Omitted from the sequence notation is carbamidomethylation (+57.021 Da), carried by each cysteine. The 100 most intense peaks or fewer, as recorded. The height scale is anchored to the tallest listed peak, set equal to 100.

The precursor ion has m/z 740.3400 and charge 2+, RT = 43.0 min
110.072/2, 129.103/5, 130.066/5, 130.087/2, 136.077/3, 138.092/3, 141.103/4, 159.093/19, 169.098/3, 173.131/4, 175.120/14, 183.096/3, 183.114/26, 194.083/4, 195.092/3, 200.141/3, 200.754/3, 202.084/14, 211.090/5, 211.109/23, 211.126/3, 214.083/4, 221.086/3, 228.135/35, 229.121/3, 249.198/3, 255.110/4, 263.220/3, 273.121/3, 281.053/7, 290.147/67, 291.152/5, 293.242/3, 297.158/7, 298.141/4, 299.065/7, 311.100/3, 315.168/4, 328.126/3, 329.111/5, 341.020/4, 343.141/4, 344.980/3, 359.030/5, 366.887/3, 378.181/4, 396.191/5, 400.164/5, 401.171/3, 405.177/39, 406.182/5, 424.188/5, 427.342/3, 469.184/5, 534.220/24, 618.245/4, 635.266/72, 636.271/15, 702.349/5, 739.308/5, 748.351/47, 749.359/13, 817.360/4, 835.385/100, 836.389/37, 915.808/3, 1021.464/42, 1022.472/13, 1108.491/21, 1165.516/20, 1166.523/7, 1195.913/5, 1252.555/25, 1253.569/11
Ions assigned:
ion	m/z
y2	290.147
y3	405.177
y4	534.220
y5	635.266
y6	748.351
y7	835.385
y8	1021.464
y9	1108.491
y10	1165.516
y11	1252.555
b2	228.135
b3	315.168
y2-NH3	273.121
y5-NH3	618.245
b2-NH3	211.109
b3-H2O	297.158
b3-NH3	298.141
a2	200.141
NS internal	202.084
imm(W)	159.093
y2 13C	291.152
y3 13C	406.182
y5 13C	636.271
y6 13C	749.359
y7 13C	836.389
y8 13C	1022.472
y10 13C	1166.523
y11 13C	1253.569
Putative peptide: LNSGSWSLTEDRD
Conf.: very strong
Not ruled out: -
Protein: Zinc finger protein 324B (ZNF324B, Q6AW86)
Precursor neutral mass: 1478.665 Da
Order taken from the database: L1-N2, R12-D13

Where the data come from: The sample was sourced from Homo sapiens. The fragmentation method was HCD.